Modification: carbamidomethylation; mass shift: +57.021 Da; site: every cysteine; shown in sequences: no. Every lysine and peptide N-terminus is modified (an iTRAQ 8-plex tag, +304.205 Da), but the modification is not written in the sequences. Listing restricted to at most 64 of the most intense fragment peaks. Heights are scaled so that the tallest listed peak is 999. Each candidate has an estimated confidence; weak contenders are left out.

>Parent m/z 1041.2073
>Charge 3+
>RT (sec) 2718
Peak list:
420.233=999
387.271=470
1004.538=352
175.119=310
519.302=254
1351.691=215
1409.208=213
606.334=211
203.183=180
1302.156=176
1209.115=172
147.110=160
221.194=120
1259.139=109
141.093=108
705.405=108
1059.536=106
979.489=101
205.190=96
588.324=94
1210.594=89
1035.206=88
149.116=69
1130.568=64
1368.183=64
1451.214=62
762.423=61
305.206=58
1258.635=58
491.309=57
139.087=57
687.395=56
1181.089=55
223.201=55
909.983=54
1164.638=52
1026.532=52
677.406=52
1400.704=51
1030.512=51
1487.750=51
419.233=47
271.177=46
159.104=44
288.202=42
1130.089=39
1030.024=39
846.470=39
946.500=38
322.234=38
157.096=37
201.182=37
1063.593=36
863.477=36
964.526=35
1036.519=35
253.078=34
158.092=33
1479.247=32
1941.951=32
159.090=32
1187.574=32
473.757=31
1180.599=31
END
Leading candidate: DVSVGTTVTPTGWGRPSDSASGISDVLR
Assignment confidence: very high, 99%
Modified residues: only the fixed ones
Chemical formula: C126[13C]7H217N38[15N]O47
Monoisotopic mass: 3120.5994 Da
Precursor mass error: +0.2 ppm
Bond coverage: 16 of 27
Observed mass: 3120.600 Da
Termini: one end was not made by the enzyme
What each peak is:
internal VG 157.096
y1-NH3 158.092
W immonium 159.090
y1 175.119
y2-NH3 271.177
y2 288.202
y3 387.271
b1 420.233
a2 491.309
b2 519.302
b3-H2O 588.324
b3 606.334
b4-H2O 687.395
b4 705.405
b5 762.423
y8 846.470
b6 863.477
b15²⁺ 909.983
b7-H2O 946.500
b7 964.526
y19²⁺ 979.489
y10 1004.538
y20²⁺ 1030.024
parent-H2O³⁺ 1035.206
b18²⁺ 1059.536
b8 1063.593
y22²⁺ 1130.089
b9 1164.638
y23²⁺ 1180.599
y24²⁺ 1209.115
b22²⁺ 1210.594
y25²⁺ 1258.635
y25²⁺ 13C 1259.139
y26²⁺ 1302.156
y27²⁺ 1351.691
b25²⁺ 1368.183
b26-NH3²⁺ 1409.208

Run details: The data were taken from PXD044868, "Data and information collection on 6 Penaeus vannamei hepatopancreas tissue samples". organism=Penaeus vannamei. Sample conditions: material: hepatopancreas; treatment: white spot syndrome virus infection; time: 12 h post infection. Digested with trypsin. Instrument for these spectra: Q Exactive HF.